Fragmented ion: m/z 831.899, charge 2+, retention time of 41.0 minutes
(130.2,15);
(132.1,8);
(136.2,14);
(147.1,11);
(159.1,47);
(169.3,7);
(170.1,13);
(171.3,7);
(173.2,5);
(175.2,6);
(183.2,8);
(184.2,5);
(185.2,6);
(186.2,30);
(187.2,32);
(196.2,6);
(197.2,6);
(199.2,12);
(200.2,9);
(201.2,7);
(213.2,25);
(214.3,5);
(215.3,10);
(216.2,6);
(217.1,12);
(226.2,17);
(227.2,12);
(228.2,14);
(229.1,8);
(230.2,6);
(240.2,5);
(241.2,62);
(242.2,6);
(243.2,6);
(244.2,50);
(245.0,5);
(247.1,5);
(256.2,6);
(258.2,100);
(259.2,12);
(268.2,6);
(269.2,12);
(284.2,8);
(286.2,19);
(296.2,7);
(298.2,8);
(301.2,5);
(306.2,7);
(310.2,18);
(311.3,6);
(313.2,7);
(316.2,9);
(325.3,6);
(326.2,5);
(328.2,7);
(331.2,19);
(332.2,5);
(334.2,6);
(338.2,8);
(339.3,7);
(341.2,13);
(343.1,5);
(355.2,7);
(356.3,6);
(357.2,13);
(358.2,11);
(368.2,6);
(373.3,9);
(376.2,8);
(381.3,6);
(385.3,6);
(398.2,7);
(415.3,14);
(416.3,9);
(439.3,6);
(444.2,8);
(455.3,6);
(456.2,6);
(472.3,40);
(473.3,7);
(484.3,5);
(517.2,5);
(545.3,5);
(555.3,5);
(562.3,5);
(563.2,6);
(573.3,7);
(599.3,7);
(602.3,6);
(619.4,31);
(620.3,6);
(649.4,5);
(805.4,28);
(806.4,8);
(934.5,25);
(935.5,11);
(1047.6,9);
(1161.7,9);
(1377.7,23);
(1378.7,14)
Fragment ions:
* 147.1 = y1
* 244.2 = y2
* 358.2 = y3
* 415.3 = y4
* 472.3 = y5
* 619.4 = y6
* 805.4 = y7
* 934.5 = y8
* 1047.6 = y9
* 1161.7 = y10
* 1377.7 = y12
* 286.2 = b2
* 373.3 = b3
* 130.2 = y1-NH3
* 226.2 = y2-H2O
* 341.2 = y3-NH3
* 398.2 = y4-NH3
* 455.3 = y5-NH3
* 602.3 = y6-NH3
* 268.2 = b2-H2O
* 269.2 = b2-NH3
* 355.2 = b3-H2O
* 484.3 = b4-H2O
* 599.3 = b5-NH3
* 258.2 = a2
* 473.3 = y5 isotope
* 620.3 = y6 isotope
* 806.4 = y7 isotope
* 935.5 = y8 isotope
* 1378.7 = y12 isotope
Top candidate: WVSENIEWFGGNPK (almost certain)
Modifications: none
Matched intensity: 43%
Bonds covered: 12 of 13
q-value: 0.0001
Neutral mass: 1661.783 Da
Order not shown by the fragments: W1-V2

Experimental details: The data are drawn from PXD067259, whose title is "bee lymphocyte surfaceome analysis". This sample is of Apis mellifera origin. Conditions of this sample: material: hemocytes; extract: cell-surface tryptic shaving peptides. Digestion protease: trypsin. Acquisition details: instrument Orbitrap Exploris 240, fragmentation HCD. Fragments were measured at unit resolution, so match them within 0.5 m/z.